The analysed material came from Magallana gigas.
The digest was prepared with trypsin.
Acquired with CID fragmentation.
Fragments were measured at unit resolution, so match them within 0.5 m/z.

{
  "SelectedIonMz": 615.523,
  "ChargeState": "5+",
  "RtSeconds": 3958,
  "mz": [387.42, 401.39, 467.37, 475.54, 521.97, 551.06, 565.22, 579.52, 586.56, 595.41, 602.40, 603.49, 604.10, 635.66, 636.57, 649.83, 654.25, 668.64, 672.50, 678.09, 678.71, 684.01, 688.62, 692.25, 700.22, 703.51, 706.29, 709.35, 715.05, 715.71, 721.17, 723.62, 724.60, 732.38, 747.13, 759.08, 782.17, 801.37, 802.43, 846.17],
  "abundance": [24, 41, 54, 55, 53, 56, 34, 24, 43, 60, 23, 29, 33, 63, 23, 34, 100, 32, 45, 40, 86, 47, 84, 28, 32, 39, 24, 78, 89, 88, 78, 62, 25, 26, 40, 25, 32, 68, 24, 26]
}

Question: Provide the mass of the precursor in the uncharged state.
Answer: Multiplying (m/z − 1.00728) by 5 gives a neutral mass of 3072.579 Da.

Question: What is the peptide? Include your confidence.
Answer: [Gln->pyro-Glu]-QAAAHSDHLQEVLKVQEQELLQKYER [99%]

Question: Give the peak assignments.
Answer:
  401.39 b8^2
  467.37 y3
  521.97 b10^2
  586.56 b11^2
  595.41 y4
  602.40 y14^3
  692.25 b13^2
  723.62 y5
  724.60 y5 13C
  732.38 y11^2
  801.37 b8
  802.43 b8 13C
  846.17 y13^2

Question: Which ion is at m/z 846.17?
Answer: m/z 846.17 corresponds to y13^2, i.e. the last 13 residues (KVQEQELLQKYER), charge 2+.

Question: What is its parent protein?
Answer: MICOS complex subunit MIC60 (A0A8W8IMY3), residues 427 to 452 (not unique: other genes encoding it, 4).

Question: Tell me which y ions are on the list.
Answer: y3, y4, y5, y11, y13 and y14.

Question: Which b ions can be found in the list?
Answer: b8, b10, b11 and b13.